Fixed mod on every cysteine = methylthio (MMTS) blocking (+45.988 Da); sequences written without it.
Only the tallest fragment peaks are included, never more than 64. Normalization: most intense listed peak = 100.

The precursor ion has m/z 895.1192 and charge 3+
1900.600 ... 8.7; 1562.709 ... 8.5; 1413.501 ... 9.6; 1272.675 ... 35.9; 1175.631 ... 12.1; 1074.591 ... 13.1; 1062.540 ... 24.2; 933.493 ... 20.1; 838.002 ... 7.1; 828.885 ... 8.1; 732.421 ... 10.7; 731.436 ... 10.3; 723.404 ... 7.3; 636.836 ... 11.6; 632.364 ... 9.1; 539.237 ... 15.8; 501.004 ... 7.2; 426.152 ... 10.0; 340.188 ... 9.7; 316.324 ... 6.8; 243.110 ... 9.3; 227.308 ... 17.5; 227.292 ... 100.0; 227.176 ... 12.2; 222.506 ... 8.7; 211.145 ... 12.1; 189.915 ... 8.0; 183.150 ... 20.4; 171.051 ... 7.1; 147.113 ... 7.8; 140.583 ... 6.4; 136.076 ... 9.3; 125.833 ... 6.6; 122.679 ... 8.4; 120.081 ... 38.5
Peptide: ILCYIEQLGGQFPIESDVTGEVVK
How sure: strong, 90%
Mods: only the fixed ones | Chemical formula: C120H191N27O38S2 | Intensity explained: 45% | Backbone bonds with an ion: 9 of 23 | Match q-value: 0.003 | Peptide ends: one end was not made by the enzyme
What each peak is:
immonium F	120.081
y12+	1272.675
y10+	1062.540
y9+	933.493
b4+	539.237
b2+	227.176
y11+	1175.631
y12++	636.836
y7+	731.436
int. LCY	426.152
int. PIE	340.188
immonium Y	136.076
int. GGQ	243.110
y6+	632.364
y1+	147.113

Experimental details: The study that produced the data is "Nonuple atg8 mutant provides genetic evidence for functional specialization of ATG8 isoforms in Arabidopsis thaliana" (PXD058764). The specimen is from Arabidopsis thaliana. Recorded for this sample: strain: Col-0; material: seedlings, 7-day-old; extract: streptavidin pull-down of biotinylated proteins, on-bead trypsin digest. Digestion was done with trypsin. Tandem mass spectra were obtained on Orbitrap Exploris 480 by means of HCD fragmentation.